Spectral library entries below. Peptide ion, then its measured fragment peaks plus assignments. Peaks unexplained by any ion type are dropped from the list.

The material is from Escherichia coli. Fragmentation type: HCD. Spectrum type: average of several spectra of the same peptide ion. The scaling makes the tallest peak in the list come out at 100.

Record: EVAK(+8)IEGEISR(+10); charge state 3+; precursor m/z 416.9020
x:102.055, abundance:81, id:a_1
x:167.117, abundance:7, id:y_1-H2O
x:185.127, abundance:100, id:y_1
x:201.123, abundance:48, id:a_2
x:211.107, abundance:10, id:b_2-H2O
x:254.149, abundance:8, id:y_2-H2O
x:272.159, abundance:88, id:y_2
x:282.144, abundance:6, id:b_3-H2O
x:298.103, abundance:6, id:internal EGE-H2O
x:316.114, abundance:10, id:internal EGE
x:321.237, abundance:10, id:internal AK(+8)I
x:367.234, abundance:5, id:y_3-H2O
x:385.242, abundance:72, id:y_3
x:475.275, abundance:5, id:y_8(2+)
x:496.275, abundance:14, id:y_4-H2O
x:514.285, abundance:14, id:y_4
x:531.337, abundance:25, id:b_5-H2O
x:553.296, abundance:15, id:y_5-H2O
x:571.307, abundance:66, id:y_5
x:682.338, abundance:25, id:y_6-H2O
x:700.349, abundance:49, id:y_6
x:795.422, abundance:6, id:y_7-H2O
x:813.433, abundance:48, id:y_7
P(correct): 0.99

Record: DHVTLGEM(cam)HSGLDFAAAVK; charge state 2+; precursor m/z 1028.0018
x:110.071, abundance:24, id:immonium H
x:120.080, abundance:8, id:immonium F
x:129.102, abundance:23, id:y_1-H2O
x:130.086, abundance:22, id:y_1-NH3
x:147.112, abundance:25, id:y_1
x:214.117, abundance:3, id:internal AAA
x:225.097, abundance:11, id:a_2
x:235.081, abundance:6, id:b_2-H2O
x:246.180, abundance:13, id:y_2
x:253.092, abundance:100, id:b_2
x:290.148, abundance:3, id:internal FAA
x:317.217, abundance:9, id:y_3
x:334.150, abundance:6, id:b_3-H2O
x:352.160, abundance:36, id:b_3
x:388.253, abundance:9, id:y_4
x:435.196, abundance:21, id:b_4-H2O
x:453.207, abundance:9, id:b_4
x:459.290, abundance:3, id:y_5
x:548.280, abundance:6, id:b_5-H2O
x:606.359, abundance:4, id:y_6
x:708.326, abundance:3, id:y_13-NH3(2+)
P(correct): 0.90
Other candidates: DHVTLGEMH(cam)SGLDFAAAVK (confidence 0.05)